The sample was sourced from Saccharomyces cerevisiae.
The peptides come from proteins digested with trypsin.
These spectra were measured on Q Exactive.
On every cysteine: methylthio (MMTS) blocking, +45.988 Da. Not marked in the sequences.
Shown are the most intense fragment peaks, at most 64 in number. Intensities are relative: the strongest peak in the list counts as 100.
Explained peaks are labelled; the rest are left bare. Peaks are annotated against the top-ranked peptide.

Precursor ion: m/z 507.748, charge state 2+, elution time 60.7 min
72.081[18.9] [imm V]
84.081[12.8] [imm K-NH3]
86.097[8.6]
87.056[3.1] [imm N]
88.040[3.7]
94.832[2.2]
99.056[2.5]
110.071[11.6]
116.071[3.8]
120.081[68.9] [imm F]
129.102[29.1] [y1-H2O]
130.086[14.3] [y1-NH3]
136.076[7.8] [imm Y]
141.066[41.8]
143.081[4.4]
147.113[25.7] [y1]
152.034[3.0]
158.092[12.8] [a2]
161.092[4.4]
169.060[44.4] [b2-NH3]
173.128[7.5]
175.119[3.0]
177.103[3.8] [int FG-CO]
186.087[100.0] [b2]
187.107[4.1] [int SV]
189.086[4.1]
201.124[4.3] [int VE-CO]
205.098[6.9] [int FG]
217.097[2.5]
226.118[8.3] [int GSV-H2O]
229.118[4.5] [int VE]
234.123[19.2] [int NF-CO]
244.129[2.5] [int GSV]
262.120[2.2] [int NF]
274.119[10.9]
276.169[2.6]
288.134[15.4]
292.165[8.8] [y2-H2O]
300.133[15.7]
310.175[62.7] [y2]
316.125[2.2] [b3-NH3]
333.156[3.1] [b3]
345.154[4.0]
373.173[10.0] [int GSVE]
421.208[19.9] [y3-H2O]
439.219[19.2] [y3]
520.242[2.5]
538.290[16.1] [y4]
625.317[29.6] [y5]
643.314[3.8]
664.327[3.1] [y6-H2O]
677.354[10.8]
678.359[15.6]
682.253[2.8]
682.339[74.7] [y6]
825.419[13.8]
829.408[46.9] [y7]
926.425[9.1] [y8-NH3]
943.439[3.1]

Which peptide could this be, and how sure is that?
ANFGSVEYK
Confidence: 99%

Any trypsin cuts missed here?
No.

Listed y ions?
y1, y2, y3, y4, y5, y6 and y7.

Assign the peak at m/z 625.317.
m/z 625.317 is y5: the last 5 residues (SVEYK), charge 1+.